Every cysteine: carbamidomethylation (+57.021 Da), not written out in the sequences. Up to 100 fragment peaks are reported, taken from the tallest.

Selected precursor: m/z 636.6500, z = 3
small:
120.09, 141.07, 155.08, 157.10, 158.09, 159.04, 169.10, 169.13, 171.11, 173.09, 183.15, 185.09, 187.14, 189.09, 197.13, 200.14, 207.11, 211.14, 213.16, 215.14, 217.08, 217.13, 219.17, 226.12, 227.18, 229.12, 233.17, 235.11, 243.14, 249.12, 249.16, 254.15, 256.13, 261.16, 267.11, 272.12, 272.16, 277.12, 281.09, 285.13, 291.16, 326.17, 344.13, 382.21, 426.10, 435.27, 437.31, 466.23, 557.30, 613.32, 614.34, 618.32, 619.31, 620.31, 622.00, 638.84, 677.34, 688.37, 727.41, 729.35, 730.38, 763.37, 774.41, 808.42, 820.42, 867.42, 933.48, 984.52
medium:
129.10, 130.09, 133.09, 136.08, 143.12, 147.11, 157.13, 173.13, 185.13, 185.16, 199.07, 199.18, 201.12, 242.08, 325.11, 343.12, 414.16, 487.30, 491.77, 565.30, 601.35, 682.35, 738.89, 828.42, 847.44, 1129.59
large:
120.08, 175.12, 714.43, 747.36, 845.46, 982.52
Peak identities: y1 +R = 175.12; y5 = 487.30; y6 +N = 601.35; y7 +L = 714.43; y8 +M = 845.46; y9 +H = 982.52; y9++ = 491.77; y10 +F = 1129.59; y10++ = 565.30; y11++ +F = 638.84; y12++ +S = 682.35; y13++ +L = 738.89; y14++ +A = 774.41; b1 +[Carbamyl]-D = 159.04; b16++ = 867.42; y1-NH3 = 158.09; y13-NH3++ = 730.38; b2-H2O = 242.08; b3-H2O = 343.12; b4-H2O = 414.16; int TA-H2O = 155.08; int AL-CO = 157.13; int TA = 173.09; int LS-CO = 173.13; int AL = 185.13; int LS = 201.12; int SF-CO = 207.11; int SF = 235.11; int ALS-H2O = 254.15; int ALS = 272.16; int FH = 285.13; Imm-F = 120.08
Peptide matches:
  [Carbamyl]-DTTALSFFHMLNGAALR, firm, 99%
Calculated monoisotopic mass: 1906.9360 Da
Mass error: -4.1 ppm
Bond coverage: 12 of 16
Source protein: Leucine-rich PPR motif-containing protein, mitochondrial (LRPPRC, P42704)
Order not fixed by the main ion series: G13-L16

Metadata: The sample was obtained from Homo sapiens. The sample: run type: fraction series; strain: HEK293; material: cells; dose: 250 µg peptide; fraction: 03. Enzymatic digestion was performed using trypsin. Fragmentation mode: HCD.